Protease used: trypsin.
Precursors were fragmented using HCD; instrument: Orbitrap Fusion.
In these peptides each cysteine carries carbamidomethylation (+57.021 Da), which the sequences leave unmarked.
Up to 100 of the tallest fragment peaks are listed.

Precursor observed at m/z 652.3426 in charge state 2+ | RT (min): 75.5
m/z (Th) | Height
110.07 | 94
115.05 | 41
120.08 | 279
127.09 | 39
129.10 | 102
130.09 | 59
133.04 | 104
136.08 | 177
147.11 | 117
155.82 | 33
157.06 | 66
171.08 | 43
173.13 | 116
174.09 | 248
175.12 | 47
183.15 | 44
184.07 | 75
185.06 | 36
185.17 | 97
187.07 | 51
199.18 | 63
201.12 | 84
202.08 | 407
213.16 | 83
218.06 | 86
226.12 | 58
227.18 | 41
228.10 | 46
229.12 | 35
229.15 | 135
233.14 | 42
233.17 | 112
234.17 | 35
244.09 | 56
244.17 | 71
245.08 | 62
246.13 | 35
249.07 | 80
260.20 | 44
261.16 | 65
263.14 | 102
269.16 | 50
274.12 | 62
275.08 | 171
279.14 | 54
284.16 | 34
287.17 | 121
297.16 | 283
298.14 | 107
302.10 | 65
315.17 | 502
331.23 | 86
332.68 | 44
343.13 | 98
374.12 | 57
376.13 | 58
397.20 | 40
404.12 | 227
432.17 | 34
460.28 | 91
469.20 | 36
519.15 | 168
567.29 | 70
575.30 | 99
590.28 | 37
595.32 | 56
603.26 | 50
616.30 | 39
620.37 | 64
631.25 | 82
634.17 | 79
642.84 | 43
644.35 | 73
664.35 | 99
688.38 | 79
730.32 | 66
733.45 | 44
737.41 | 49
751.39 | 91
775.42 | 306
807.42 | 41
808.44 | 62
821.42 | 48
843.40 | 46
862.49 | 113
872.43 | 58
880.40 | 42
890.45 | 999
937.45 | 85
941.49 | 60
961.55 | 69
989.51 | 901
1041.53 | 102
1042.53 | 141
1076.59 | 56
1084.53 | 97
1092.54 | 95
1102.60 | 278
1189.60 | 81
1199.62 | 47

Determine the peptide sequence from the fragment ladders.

Precursor: m/z 652.3426; charge: 2+; neutral mass: 1302.671 Da.

The y-ion series, read from the C-terminus, with a start of 19.018 (water plus a proton):
y1 147.11: +128.09 = K
y2 260.20: +113.09 = L/I
y3 331.23: +71.03 = A
y4 460.28: +129.05 = E
y5 575.30: +115.02 = D
y6 688.38: +113.08 = L/I
y7 775.42: +87.04 = S
y8 890.45: +115.03 = D
y9 989.51: +99.06 = V
y10 1102.60: +113.09 = L/I
Delta (MH+ - last y): 201.08 = perhaps N + S (order unknown)

Reading the b ions from the N-terminus, with a proton (1.007) as the start:
b2 202.08: +201.07 = perhaps N + S (order unknown)
b3 315.17: +113.09 = L/I
b? 616.30: +301.13 = an unread stretch

Reading, N- to C-terminus: (201.07 Da)LVDSLDEALK (unresolved stretches are given as masses). L = Leu or Ile.

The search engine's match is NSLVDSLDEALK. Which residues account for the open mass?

201.07: NS, 201.075 by calculation
The peptide's calculated mass is 1302.667 Da.

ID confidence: 0.99
Assignments: 129.10: y1-H2O, 130.09: y1-NH3, 147.11: y1, 173.13: internal SL-CO, 174.09: a2, 184.07: b2-H2O, 185.06: b2-NH3, 185.17: internal LV-CO, 201.12: internal SL, 202.08: b2, 213.16: internal LV, 229.12: internal LD, 245.08: internal DE, 260.20: y2, 287.17: a3, 297.16: b3-H2O, 298.14: b3-NH3, 315.17: b3, 331.23: y3, 397.20: b4-NH3, 460.28: y4, 575.30: y5, 595.32: y11++, 616.30: b6, 688.38: y6, 775.42: y7, 872.43: y8-H2O, 890.45: y8, 989.51: y9, 1102.60: y10